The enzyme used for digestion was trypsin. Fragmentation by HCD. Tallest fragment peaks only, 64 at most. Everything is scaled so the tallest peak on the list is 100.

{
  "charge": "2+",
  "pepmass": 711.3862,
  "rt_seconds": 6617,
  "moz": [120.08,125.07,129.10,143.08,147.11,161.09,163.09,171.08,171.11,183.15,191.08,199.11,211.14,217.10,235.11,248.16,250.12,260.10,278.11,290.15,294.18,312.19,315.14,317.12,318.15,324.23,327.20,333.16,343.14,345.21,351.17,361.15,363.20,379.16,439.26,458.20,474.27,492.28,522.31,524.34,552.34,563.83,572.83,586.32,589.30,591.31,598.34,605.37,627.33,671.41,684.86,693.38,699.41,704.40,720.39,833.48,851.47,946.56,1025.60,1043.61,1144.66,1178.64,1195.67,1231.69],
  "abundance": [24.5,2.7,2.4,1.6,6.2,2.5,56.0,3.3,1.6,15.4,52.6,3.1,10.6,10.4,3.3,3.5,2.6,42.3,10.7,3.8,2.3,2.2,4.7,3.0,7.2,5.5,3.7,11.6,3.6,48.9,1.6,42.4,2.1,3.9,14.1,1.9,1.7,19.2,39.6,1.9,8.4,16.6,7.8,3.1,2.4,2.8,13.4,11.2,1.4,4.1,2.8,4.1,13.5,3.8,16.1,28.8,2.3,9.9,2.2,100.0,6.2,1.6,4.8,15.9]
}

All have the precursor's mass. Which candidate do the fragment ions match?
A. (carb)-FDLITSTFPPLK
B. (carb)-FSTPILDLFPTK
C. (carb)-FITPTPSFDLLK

Candidate B. Compare the matched b and y ions: 3 for A, 17 for B and 3 for C.

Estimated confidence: very high, 99%
Assigned peaks: 120.08 -> Imm-F; 129.10 -> y1-H2O; 147.11 -> y1; 163.09 -> a1; 171.11 -> internal TP-CO; 183.15 -> internal PI-CO; 191.08 -> b1; 199.11 -> internal TP; 211.14 -> internal PI; 248.16 -> y2; 250.12 -> a2; 260.10 -> b2-H2O; 278.11 -> b2; 294.18 -> internal TPI-H2O; 312.19 -> internal TPI; 324.23 -> internal PIL; 327.20 -> y3-H2O; 345.21 -> y3; 351.17 -> a3; 361.15 -> b3-H2O; 379.16 -> b3; 439.26 -> internal PILD; 458.20 -> b4-H2O; 474.27 -> y4-H2O; 492.28 -> y4; 522.31 -> y9^2+; 552.34 -> internal PILDL; 563.83 -> y10-H2O^2+; 572.83 -> y10^2+; 589.30 -> b5; 605.37 -> y5; 699.41 -> internal PILDLF; 720.39 -> y6; 833.48 -> y7; 946.56 -> y8; 1025.60 -> y9-H2O; 1043.61 -> y9; 1144.66 -> y10; 1231.69 -> y11